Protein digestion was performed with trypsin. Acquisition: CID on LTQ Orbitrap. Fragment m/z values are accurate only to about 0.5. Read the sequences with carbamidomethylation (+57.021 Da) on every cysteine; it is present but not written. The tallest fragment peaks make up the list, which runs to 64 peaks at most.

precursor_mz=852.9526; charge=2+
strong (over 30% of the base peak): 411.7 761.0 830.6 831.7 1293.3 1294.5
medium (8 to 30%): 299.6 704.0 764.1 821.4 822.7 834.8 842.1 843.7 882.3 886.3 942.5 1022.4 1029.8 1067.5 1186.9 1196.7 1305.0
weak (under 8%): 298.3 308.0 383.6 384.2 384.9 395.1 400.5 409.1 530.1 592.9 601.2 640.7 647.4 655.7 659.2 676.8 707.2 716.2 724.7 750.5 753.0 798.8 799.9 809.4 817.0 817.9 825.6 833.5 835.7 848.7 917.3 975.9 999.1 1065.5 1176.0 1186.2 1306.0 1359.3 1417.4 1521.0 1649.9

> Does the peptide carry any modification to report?
No modifications to list.

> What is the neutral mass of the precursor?
1703.891 Da, found by subtracting 1.00728 from the m/z and multiplying the difference by 2.

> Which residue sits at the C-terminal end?
R (arginine).

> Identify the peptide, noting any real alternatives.
AINLPEPFFFEAGPR
Posterior probability: 0.99

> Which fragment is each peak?
400.5 y4, 647.4 y11^2+, 704.0 y12^2+, 761.0 y13^2+, 843.7 parent-18^2+, 882.3 b8, 1029.8 b9, 1067.5 y9, 1196.7 y10, 1293.3 y11, 1294.5 y11 13C, 1521.0 y13

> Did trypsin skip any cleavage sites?
No, none.

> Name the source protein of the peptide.
Carboxylesterase (C8U37_105170, A0A2T5IN70), residues 3 to 17.